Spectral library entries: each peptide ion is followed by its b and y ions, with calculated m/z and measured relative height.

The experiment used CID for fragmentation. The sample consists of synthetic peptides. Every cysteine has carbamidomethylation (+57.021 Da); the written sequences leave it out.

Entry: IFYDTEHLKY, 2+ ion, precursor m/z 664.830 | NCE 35
261.160: 30 [b2]
310.176: 18 [y2]
345.184: 1 [y5(2+)]
395.708: 4 [y6(2+)]
423.260: 18 [y3]
424.223: 8 [b3]
453.222: 3 [y7(2+)]
510.245: 3 [b8(2+)]
534.753: 55 [y8(2+)]
539.250: 20 [b4]
560.319: 17 [y4]
574.293: 60 [b9(2+)]
608.288: 41 [y9(2+)]
640.298: 3 [b5]
689.362: 8 [y5]
769.340: 5 [b6]
790.409: 24 [y6]
905.436: 30 [y7]
906.399: 29 [b7]
1019.483: 36 [b8]
1068.500: 100 [y8]
1147.578: 6 [b9]
1215.568: 7 [y9]

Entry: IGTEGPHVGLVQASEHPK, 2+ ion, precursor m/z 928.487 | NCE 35
381.224: 5 [y3]
401.203: 1 [b4]
458.225: 2 [b5]
510.267: 3 [y4]
533.288: 1 [y10(2+)]
555.277: 1 [b6]
594.822: 3 [b12(2+)]
597.299: 9 [y5]
630.341: 1 [b13(2+)]
651.352: 13 [y12(2+)]
668.336: 12 [y6]
692.336: 7 [b7]
699.878: 10 [y13(2+)]
728.389: 40 [y14(2+)]
738.378: 2 [b15(2+)]
791.405: 43 [b8]
792.910: 25 [y15(2+)]
796.395: 14 [y7]
806.908: 55 [b16(2+)]
843.434: 21 [y16(2+)]
848.426: 10 [b9]
855.434: 28 [b17(2+)]
871.945: 14 [y17(2+)]
895.463: 30 [y8]
961.510: 10 [b10]
1008.547: 7 [y9]
1060.579: 10 [b11]
1065.569: 100 [y10]
1164.637: 27 [y11]
1188.637: 11 [b12]
1259.674: 8 [b13]
1301.696: 5 [y12]
1346.706: 2 [b14]
1398.749: 7 [y13]
1455.770: 4 [y14]
1475.749: 22 [b15]
1584.813: 2 [y15]
1612.808: 19 [b16]
1709.861: 2 [b17]

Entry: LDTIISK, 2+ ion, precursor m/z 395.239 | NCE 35
147.113: 2 [y1]
229.118: 44 [b2]
234.145: 10 [y2]
281.184: 1 [y5(2+)]
330.166: 6 [b3]
338.697: 1 [y6(2+)]
347.229: 17 [y3]
443.250: 3 [b4]
460.313: 9 [y4]
556.334: 3 [b5]
561.361: 100 [y5]
643.366: 1 [b6]
676.388: 28 [y6]

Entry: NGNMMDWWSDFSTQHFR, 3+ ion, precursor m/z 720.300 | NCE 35
230.127: 1 [y3(2+)]
286.115: 4 [b3]
294.156: 1 [y4(2+)]
322.187: 2 [y2]
344.680: 1 [y5(2+)]
388.196: 1 [y6(2+)]
417.155: 6 [b4]
459.246: 2 [y3]
461.730: 1 [y7(2+)]
519.244: 3 [y8(2+)]
548.196: 2 [b5]
562.760: 18 [y9(2+)]
587.305: 1 [y4]
655.799: 28 [y10(2+)]
663.223: 7 [b6]
688.353: 1 [y5]
748.839: 36 [y11(2+)]
775.385: 1 [y6]
806.352: 54 [y12(2+)]
849.302: 1 [b7]
871.873: 69 [y13(2+)]
922.453: 1 [y7]
937.393: 100 [y14(2+)]
992.891: 1 [b16(2+)]
1022.925: 15 [y16(2+)]
1035.381: 1 [b8]
1037.480: 1 [y8]
1122.413: 1 [b9]
1124.512: 1 [y9]
1237.440: 1 [b10]
1310.591: 1 [y10]
1496.671: 1 [y11]

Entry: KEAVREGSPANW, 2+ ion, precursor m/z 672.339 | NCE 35
205.097: 3 [y1]
258.145: 6 [b2]
319.140: 23 [y2]
329.182: 2 [b3]
357.201: 1 [b6(2+)]
390.177: 2 [y3]
428.250: 5 [b4]
429.227: 3 [b8(2+)]
477.754: 3 [b9(2+)]
487.230: 58 [y4]
508.251: 1 [y9(2+)]
513.272: 23 [b10(2+)]
543.770: 4 [y10(2+)]
570.294: 100 [b11(2+)]
574.262: 8 [y5]
584.352: 17 [b5]
608.291: 2 [y11(2+)]
631.283: 5 [y6]
713.394: 24 [b6]
760.326: 4 [y7]
770.416: 17 [b7]
857.448: 48 [b8]
916.427: 26 [y8]
954.500: 4 [b9]
1015.496: 11 [y9]
1025.537: 51 [b10]
1086.533: 46 [y10]
1139.580: 11 [b11]
1215.575: 48 [y11]

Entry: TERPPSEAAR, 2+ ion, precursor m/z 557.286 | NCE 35
175.119: 6 [y1]
231.098: 6 [b2]
246.156: 2 [y2]
315.664: 2 [y6(2+)]
317.193: 14 [y3]
364.190: 8 [y7(2+)]
387.199: 60 [b3]
434.712: 6 [b8(2+)]
442.241: 40 [y8(2+)]
446.236: 3 [y4]
470.230: 5 [b9(2+)]
484.251: 4 [b4]
533.268: 11 [y5]
630.321: 14 [y6]
727.373: 100 [y7]
797.379: 35 [b7]
868.416: 11 [b8]
939.453: 28 [b9]

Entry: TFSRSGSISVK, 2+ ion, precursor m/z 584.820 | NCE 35
246.181: 13 [y2]
249.123: 10 [b2]
267.168: 3 [y5(2+)]
290.148: 1 [b5(2+)]
333.213: 21 [y3]
336.155: 3 [b3]
339.195: 6 [y7(2+)]
362.175: 10 [b7(2+)]
417.246: 2 [y8(2+)]
418.717: 3 [b8(2+)]
446.297: 13 [y4]
460.762: 42 [y9(2+)]
462.233: 13 [b9(2+)]
492.257: 29 [b4]
511.767: 29 [b10(2+)]
533.329: 8 [y5]
534.296: 12 [y10(2+)]
579.289: 25 [b5]
590.351: 4 [y6]
636.310: 2 [b6]
677.383: 12 [y7]
723.342: 15 [b7]
833.484: 2 [y8]
836.426: 37 [b8]
920.516: 20 [y9]
923.458: 52 [b9]
1022.527: 100 [b10]